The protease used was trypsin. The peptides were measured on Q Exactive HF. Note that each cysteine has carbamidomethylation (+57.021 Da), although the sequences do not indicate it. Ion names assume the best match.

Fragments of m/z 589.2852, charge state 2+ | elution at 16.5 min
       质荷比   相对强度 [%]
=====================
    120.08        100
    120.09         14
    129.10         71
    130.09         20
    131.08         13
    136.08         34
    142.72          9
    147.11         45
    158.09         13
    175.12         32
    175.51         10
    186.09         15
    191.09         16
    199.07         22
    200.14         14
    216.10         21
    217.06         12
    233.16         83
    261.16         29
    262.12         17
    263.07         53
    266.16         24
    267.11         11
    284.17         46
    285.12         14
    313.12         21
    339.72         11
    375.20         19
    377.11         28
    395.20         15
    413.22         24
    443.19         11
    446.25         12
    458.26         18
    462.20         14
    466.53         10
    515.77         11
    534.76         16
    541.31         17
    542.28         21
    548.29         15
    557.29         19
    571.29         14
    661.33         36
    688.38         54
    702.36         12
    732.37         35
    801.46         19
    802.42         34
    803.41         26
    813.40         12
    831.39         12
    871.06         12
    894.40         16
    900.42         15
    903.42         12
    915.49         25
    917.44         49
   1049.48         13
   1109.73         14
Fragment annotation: 120.08 is immonium F | 129.10 is y1-H2O | 130.09 is y1-NH3 | 147.11 is y1 | 199.07 is b2-CH4SO | 263.07 is b2 | 266.16 is y2-H2O | 284.17 is y2 | 313.12 is b3-CH4SO | 375.20 is internal-NIF | 377.11 is b3 | 395.20 is y3-H2O | 413.22 is y3 | 458.26 is y7++ | 515.77 is y8++ | 541.31 is y4 | 688.38 is y5 | 801.46 is y6 | 894.40 is b7 | 915.49 is y7
Peptide call: M(ox)DNIFKEHK, probability 99%
Modifications: oxidation on M1 | Elemental formula: C51H80N14O16S | Precursor mass error: -3.3 ppm | Share of listed intensity explained: 45% | Bond coverage: 8 of 8 | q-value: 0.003 | Peptide ends: one end was not made by the enzyme | Order not shown by the fragments: none